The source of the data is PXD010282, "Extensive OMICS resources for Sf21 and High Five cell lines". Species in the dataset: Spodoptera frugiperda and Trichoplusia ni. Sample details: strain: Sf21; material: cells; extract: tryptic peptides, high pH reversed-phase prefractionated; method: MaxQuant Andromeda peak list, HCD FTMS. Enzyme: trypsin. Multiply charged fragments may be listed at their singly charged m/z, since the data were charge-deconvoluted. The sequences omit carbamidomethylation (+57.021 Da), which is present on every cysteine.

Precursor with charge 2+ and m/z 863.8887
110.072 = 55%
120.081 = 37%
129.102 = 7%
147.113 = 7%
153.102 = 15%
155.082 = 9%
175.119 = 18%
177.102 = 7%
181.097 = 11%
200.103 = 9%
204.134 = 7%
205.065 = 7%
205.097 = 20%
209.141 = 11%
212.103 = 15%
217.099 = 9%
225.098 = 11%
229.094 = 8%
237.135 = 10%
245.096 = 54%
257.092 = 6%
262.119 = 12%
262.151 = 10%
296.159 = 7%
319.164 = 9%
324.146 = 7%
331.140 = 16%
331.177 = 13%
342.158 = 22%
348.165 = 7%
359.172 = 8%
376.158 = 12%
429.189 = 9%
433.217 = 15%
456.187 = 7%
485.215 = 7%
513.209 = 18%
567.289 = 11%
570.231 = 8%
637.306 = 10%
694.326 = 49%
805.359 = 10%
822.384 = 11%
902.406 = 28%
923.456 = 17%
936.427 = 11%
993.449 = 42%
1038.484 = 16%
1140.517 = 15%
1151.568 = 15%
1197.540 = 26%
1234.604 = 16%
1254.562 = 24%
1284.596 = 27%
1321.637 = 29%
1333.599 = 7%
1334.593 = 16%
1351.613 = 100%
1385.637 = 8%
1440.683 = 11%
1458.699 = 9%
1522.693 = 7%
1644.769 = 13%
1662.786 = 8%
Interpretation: FGHSM(+15.99)LDNIEAAYSR
ID confidence: 90%
Theoretical neutral mass: 1725.7781 Da | Order not fixed by the main ion series: F1-G2, N8-E10, A11-Y13
Assignments: 110.072 imm. H; 120.081 imm. F; 175.119 y1; 177.102 a2; 205.097 b2; 262.151 y2; 324.146 b3-H2O; 342.158 b3; 429.189 b4; 485.215 int HSM(+15.99)L; 567.289 y5; 923.456 y8; 1038.484 y9; 1151.568 y10; 1234.604 y11-CH4SO; 1321.637 y12-CH4SO; 1385.637 y12; 1458.699 y13-CH4SO; 1522.693 y13